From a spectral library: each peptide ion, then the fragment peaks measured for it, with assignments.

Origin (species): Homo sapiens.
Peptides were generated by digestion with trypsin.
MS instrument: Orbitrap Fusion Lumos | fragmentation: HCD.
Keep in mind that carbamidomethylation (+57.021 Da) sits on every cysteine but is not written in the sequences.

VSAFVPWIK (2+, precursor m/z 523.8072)
120.08, 29.5 [Imm-F]
131.08, 5.6
136.08, 15.3
143.12, 6.3
147.11, 6.8 [y(1)+]
155.08, 10.1
159.11, 25.0 [a(2)+]
169.10, 17.9 [b(2)-H2O+]
175.12, 15.4
178.05, 19.7
179.05, 16.5
182.14, 7.9
183.15, 24.8
187.11, 18.6 [b(2)+]
191.12, 6.8
210.03, 18.8
210.14, 11.5
211.01, 10.1
211.14, 16.0
219.11, 7.7
240.13, 19.5 [b(3)-H2O+]
251.10, 9.1
254.15, 8.4
260.20, 9.2 [y(2)+]
284.14, 23.9
306.15, 10.6 [internal SAF]
311.17, 13.4
339.20, 11.8
356.62, 20.0
366.14, 5.6
377.22, 5.5
382.25, 8.8
390.16, 7.8
390.66, 14.8
391.15, 8.1
397.23, 16.8 [internal PWI]
398.67, 7.7
399.17, 71.4
410.24, 14.5
412.67, 6.3
413.17, 14.9
424.13, 8.2
425.68, 7.4
426.18, 7.8
434.69, 26.3
436.17, 5.9
446.28, 5.6 [y(3)+]
453.66, 6.2
454.23, 8.9
495.33, 12.4
508.15, 14.8
543.33, 100.0 [y(4)+]
573.31, 5.9
627.23, 5.5
642.40, 20.4 [y(5)+]
655.22, 8.9
658.23, 5.8
711.24, 7.4
712.24, 14.6
789.47, 19.1 [y(6)+]
797.33, 9.2
825.32, 10.3
860.51, 30.1 [y(7)+]
947.54, 32.6 [y(8)+]
How sure: 99%

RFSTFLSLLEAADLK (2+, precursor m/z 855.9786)
147.11, 33.4 [y(1)+]
155.08, 29.9
171.08, 16.0
172.11, 8.8
175.12, 7.7
226.12, 23.5
226.16, 8.4
228.14, 7.6
242.15, 13.2
243.14, 8.4 [internal LE]
247.11, 16.7
254.15, 15.3
258.11, 10.2 [internal AAD]
260.20, 68.2 [y(2)+]
268.17, 9.6
270.15, 11.2
283.14, 10.5
311.17, 15.9
311.21, 10.0
325.19, 7.5
339.20, 14.3
354.22, 9.0
375.23, 20.8 [y(3)+]
382.21, 12.4
411.22, 10.9 [b(7)-H2O++]
424.26, 9.8
446.26, 18.6 [y(4)+]
467.30, 10.7
467.76, 14.6 [b(8)-H2O++]
517.30, 24.3 [y(5)+]
533.31, 11.0 [b(9)++]
533.81, 11.2 [b(9)++ isotope]
566.33, 7.3
567.33, 11.8
595.33, 12.5
597.83, 11.7 [b(10)++]
631.32, 9.1
639.33, 10.6 [b(5)+]
646.34, 12.8 [y(6)+]
744.41, 11.7
752.41, 16.2 [b(6)+]
759.43, 7.5 [y(7)+]
821.44, 20.5 [b(7)-H2O+]
828.46, 13.0
838.44, 7.8
839.44, 24.8 [b(7)+]
846.97, 7.5 [precursor-H2O++]
847.47, 20.3 [precursor-NH3++]
924.53, 15.7 [a(8)+]
952.53, 52.7 [b(8)+]
989.55, 9.2
1037.62, 14.2 [a(9)+]
1065.62, 27.8 [b(9)+]
1166.66, 12.4 [a(10)+]
1183.64, 7.3
1194.66, 45.1 [b(10)+]
1239.66, 8.8
1265.70, 13.9 [b(11)+]
1308.74, 14.9 [a(12)+]
1336.73, 17.3 [b(12)+]
1379.77, 7.5
1434.74, 12.3 [b(13)-NH3+]
1451.76, 100.0 [b(13)+]
1564.84, 13.6 [b(14)+]
How sure: 99%